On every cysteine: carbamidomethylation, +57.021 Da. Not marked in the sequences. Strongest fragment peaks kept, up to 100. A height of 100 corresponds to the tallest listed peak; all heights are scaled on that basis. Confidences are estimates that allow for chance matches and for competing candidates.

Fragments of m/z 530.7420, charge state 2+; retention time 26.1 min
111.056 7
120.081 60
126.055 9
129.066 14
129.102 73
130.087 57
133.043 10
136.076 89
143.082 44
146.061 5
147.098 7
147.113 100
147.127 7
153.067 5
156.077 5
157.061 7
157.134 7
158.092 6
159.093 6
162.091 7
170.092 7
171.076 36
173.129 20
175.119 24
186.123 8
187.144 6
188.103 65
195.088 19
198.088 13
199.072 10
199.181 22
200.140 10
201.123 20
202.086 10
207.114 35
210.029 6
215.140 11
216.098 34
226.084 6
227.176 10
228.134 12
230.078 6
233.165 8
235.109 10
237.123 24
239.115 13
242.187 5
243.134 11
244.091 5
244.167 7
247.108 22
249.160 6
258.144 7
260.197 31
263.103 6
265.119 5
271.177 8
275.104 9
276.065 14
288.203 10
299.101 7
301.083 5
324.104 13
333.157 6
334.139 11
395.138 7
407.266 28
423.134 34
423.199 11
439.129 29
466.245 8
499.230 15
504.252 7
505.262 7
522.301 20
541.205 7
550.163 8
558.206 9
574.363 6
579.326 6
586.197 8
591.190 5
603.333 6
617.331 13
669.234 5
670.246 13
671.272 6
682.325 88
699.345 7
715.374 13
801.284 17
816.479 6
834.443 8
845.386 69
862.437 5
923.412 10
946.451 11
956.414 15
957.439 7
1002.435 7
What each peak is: 147.113 y1+ +K, 260.197 y2+ +L, 407.266 y3+ +F, 682.325 y5+ +CD, 845.386 y6+ +Y, 423.199 y6++, 216.098 b2+ +NT, 801.284 b6+, 129.102 y1-H2O+, 130.087 y1-NH3+, 242.187 y2-H2O+, 505.262 y4-NH3+, 333.157 y5-NH3++, 198.088 b2-H2O+, 199.072 b2-NH3+, 188.103 a2+, 235.109 int. DF-CO, 237.123 int. TY-CO, 247.108 int. TY-H2O, 263.103 int. DF, 265.119 int. TY, 276.065 int. CD, 324.104 int. YC, 423.134 int. CDF, 439.129 int. YCD, 586.197 int. YCDF, 120.081 immonium F, 133.043 immonium C(cam), 136.076 immonium Y
Best hit: NTYCDFLK 99%
PTMs: only the fixed ones | Monoisotopic mass: 1059.4695 Da | Precursor mass error: -0.1 ppm | Intensity explained: 56% | Cleavages seen: 5 of 7 | Neutral mass: 1059.469 Da | Residues whose order the peaks leave open: N1-T2, C4-D5

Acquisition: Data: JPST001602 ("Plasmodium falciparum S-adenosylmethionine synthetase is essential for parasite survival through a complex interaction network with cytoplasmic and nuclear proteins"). Sample conditions: organism: Plasmodium falciparum; strain: NF54; extract: streptavidin pull-down of biotinylated proteins; method: nanoLC-MS/MS Orbitrap Exploris 480 DDA positive mode. Protein cleavage by trypsin. Fragmentation by HCD.